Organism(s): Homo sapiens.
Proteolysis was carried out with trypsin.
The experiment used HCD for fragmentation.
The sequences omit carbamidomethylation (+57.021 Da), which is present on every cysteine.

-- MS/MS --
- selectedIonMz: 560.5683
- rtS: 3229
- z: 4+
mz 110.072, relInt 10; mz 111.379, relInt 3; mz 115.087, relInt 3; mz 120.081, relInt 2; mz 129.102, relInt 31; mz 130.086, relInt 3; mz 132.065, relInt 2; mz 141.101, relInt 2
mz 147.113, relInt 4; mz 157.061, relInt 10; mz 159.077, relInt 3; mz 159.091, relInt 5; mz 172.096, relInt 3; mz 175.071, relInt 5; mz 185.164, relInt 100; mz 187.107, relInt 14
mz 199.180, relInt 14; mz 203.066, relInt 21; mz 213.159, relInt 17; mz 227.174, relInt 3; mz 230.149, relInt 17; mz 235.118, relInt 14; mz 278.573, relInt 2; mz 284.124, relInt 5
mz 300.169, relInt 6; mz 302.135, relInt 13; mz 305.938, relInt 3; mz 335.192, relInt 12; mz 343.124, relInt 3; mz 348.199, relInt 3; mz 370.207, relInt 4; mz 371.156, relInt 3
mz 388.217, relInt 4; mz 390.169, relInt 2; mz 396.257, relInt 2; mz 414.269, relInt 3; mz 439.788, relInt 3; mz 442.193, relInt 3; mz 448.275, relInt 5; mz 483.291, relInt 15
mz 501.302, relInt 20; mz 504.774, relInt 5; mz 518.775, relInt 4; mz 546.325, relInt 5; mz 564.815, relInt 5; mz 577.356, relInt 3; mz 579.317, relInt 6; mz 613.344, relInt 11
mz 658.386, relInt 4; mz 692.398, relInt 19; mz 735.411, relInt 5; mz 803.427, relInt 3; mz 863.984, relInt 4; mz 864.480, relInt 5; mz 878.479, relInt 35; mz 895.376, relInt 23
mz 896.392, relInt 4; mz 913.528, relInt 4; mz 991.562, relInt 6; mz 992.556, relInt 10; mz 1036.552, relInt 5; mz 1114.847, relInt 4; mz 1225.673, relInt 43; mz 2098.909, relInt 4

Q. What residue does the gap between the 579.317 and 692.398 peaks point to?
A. Subtraction gives 113.081, which matches the residue mass of leucine or isoleucine (L/I) (113.084).

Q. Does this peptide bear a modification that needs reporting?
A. No, nothing to report.

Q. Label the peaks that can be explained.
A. [(147.11, "y1+ +K"), (335.19, "y3+ +ST"), (448.28, "y4+ +L"), (579.32, "y5+ +M"), (692.40, "y6+ +L"), (878.48, "y7+ +W"), (991.56, "y8+ +I"), (564.82, "y9++ +H"), (1225.67, "y10+ +P"), (613.34, "y10++"), (213.16, "b2+ +LV"), (129.10, "y1-H2O+"), (130.09, "y1-NH3+"), (230.15, "y2-H2O+"), (185.16, "a2+"), (159.08, "int. SA"), (175.07, "int. SD-CO"), (187.11, "int. VS"), (203.07, "int. SD"), (235.12, "int. PH"), (284.12, "int. VSD-H2O"), (300.17, "int. IW"), (302.14, "int. VSD"), (348.20, "int. IPH"), (388.22, "int. SATK"), (414.27, "int. ATKI"), (110.07, "imm(H)"), (159.09, "imm(W)")]

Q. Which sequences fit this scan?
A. LVSDVSATKIPHIWLMLSTK
Match confidence: almost certain

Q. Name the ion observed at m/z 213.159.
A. The ion at m/z 213.159 is b2+, corresponding to the first 2 residues (LV), charge 1+.

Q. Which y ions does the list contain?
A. y1, y3, y4, y5, y6, y7, y8, y9 and y10.